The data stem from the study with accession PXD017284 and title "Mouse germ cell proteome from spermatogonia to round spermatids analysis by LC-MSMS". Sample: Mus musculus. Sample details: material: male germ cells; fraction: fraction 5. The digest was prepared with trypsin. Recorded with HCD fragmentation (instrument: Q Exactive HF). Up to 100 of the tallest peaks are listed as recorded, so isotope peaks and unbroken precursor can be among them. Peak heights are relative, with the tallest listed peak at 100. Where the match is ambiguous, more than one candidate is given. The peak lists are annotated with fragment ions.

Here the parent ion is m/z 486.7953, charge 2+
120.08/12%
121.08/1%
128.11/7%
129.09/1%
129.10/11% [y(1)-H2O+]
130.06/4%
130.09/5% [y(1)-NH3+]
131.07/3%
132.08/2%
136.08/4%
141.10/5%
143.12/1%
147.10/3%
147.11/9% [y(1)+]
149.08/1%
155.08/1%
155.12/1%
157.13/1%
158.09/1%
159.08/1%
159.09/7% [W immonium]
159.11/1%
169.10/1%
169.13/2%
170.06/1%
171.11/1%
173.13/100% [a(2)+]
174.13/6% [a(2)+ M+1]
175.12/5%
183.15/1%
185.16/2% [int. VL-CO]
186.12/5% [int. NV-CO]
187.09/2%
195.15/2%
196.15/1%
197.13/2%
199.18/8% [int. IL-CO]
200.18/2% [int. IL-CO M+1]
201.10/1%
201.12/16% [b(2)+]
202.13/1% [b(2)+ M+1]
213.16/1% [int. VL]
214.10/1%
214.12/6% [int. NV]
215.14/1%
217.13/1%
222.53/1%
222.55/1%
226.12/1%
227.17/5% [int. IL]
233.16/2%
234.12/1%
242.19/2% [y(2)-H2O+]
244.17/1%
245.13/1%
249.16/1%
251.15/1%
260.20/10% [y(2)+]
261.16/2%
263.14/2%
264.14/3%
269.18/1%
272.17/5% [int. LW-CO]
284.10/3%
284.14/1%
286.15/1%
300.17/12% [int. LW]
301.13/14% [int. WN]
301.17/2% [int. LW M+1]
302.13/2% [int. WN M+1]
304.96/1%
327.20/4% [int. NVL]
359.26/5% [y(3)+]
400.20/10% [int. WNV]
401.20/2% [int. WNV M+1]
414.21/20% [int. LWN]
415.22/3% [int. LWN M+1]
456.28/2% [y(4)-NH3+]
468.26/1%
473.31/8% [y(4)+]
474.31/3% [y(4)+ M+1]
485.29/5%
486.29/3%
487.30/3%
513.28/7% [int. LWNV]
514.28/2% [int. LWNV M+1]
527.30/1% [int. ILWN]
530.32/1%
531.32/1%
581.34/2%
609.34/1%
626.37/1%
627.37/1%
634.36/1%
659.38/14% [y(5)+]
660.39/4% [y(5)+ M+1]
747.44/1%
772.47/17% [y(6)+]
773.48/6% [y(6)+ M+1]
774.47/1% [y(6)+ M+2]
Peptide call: SILWNVLK, 0.99
PTMs: none
Molecular formula: C47H77N11O11
Theoretical neutral mass: 971.5804 Da
Error: -4.5 ppm
Share of listed intensity explained: 77%
Cleavages seen: 6 of 7
Protein's organism: Mus musculus
Order taken from the database: S1-I2